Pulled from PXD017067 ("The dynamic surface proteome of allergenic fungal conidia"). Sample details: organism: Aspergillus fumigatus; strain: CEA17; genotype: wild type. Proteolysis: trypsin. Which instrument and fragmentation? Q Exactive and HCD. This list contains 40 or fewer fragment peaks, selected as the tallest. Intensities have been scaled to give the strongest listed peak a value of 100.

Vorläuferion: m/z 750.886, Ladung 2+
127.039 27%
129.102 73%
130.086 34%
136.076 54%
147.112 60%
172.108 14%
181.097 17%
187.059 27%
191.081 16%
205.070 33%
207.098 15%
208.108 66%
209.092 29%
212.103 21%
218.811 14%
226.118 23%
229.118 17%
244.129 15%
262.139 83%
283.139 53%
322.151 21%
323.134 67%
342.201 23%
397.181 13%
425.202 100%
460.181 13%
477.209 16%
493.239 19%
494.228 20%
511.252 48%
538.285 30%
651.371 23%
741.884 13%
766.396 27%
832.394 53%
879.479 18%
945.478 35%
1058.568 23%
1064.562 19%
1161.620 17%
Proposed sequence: QPNPGQLDIIYDK (almost certain, 99%)
Elemental formula: C67H105N17O22
Calculated mass: 1499.7620 Da
Cleavages seen: 10 of 12
Protein match: Beta-hexosaminidase (AFUA_8G05020, Q4WCB5)
Ion assignments:
* 425.20 = y3+
* 262.14 = y2+
* 129.10 = y1-H2O+
* 323.13 = b3-NH3+
* 208.11 = b2-H2O+
* 147.11 = y1+
* 136.08 = imm Y
* 832.39 = b8-H2O+
* 283.14 = internal PGQ
* 511.25 = internal PGQLD
* 945.48 = b9-H2O+
* 130.09 = y1-NH3+
* 538.29 = y4+
* 209.09 = b2-NH3+
* 766.40 = y6+
* 342.20 = internal LDI
* 651.37 = y5+
* 226.12 = b2+
* 1058.57 = b10-H2O+
* 322.15 = b3-H2O+
* 212.10 = internal PN
* 1064.56 = y9+
* 879.48 = y7+
* 1161.62 = y10+
* 229.12 = internal LD
* 477.21 = b5-NH3+
* 244.13 = y2-H2O+
* 397.18 = internal NPGQ
* 741.88 = precursor-H2O++